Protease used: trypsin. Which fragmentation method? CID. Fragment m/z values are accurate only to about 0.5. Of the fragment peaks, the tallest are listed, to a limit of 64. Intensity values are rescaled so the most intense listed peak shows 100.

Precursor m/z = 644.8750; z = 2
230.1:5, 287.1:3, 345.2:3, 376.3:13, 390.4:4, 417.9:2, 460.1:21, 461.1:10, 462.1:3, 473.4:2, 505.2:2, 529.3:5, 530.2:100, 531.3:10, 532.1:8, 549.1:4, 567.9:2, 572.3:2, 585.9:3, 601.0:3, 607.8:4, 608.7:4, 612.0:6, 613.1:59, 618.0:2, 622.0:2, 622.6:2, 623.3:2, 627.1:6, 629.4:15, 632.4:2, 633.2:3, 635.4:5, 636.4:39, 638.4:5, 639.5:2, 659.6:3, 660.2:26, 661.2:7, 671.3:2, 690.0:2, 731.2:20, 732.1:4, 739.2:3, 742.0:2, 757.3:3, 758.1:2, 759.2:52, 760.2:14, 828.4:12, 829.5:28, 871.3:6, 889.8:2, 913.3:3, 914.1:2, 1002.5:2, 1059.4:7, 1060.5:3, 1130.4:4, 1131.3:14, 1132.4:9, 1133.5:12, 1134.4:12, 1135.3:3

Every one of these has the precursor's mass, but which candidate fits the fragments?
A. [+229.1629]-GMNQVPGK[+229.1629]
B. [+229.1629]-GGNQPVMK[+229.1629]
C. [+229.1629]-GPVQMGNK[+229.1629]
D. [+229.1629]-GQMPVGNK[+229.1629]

A, sequence [+229.1629]-GMNQVPGK[+229.1629]. The b and y ions that match come to 12 for A, 6 for B, 5 for C and 5 for D.

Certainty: 99%
Interpreted peaks:
* 287.1 = b1
* 376.3 = y1
* 530.2 = y3
* 531.3 = y3 iso1
* 629.4 = y4
* 660.2 = b4
* 661.2 = b4 iso1
* 731.2 = a5
* 757.3 = y5
* 759.2 = b5
* 760.2 = b5 iso1
* 828.4 = a6
* 871.3 = y6
* 913.3 = b7
* 1002.5 = y7